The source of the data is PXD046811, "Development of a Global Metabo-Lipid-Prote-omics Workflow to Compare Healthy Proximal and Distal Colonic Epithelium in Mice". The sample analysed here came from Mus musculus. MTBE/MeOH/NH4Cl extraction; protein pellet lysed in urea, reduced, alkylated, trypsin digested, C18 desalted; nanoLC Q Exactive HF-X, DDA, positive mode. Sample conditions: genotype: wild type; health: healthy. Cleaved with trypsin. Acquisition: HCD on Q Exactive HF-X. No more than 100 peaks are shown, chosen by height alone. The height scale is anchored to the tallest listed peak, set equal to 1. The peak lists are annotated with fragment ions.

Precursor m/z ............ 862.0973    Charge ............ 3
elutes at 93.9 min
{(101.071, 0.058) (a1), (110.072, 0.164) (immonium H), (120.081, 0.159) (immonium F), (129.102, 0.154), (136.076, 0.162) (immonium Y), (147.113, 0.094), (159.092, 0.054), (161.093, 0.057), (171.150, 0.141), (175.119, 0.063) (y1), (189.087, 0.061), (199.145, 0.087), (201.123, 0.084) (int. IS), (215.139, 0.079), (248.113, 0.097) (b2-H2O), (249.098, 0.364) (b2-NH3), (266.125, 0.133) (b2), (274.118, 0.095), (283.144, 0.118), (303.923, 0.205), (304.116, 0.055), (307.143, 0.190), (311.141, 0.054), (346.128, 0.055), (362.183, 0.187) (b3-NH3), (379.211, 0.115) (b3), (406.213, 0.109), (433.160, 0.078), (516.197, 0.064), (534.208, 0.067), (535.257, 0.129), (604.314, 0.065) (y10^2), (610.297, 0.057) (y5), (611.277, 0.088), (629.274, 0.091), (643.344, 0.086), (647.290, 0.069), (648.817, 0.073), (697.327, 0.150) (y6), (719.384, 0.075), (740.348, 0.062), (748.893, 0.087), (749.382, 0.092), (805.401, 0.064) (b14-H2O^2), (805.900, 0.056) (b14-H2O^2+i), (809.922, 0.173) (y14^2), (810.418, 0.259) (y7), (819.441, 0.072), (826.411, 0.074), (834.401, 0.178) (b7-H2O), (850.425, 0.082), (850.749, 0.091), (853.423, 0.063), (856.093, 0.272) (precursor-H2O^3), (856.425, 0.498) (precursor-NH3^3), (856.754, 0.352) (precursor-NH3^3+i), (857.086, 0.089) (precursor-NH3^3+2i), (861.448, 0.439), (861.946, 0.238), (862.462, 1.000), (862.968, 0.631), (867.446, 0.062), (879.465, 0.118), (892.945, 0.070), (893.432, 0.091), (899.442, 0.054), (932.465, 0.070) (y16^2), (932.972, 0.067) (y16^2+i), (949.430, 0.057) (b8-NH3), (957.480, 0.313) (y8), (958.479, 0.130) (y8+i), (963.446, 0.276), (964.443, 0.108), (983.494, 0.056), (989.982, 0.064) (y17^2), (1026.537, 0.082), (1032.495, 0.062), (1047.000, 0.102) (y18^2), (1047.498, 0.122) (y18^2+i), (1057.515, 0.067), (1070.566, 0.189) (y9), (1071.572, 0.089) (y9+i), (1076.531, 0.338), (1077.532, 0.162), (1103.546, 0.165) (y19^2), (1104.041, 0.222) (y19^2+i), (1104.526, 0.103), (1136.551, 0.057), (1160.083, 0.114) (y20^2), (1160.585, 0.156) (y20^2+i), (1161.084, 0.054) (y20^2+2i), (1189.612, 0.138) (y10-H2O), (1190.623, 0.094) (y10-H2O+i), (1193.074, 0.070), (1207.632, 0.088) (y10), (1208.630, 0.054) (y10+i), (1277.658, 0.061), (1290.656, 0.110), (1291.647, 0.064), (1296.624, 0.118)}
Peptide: QHILNDMNPSNLHLFISAYNSR (0.99)
Formula: C113H174N34O34S
Monoisotopic mass: 2583.2652 Da
Explained intensity: 45%
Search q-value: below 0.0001
Source protein: Protein NDRG1 (Ndrg1, Q62433)
Location: 213-234
Neutral mass: 2583.270 Da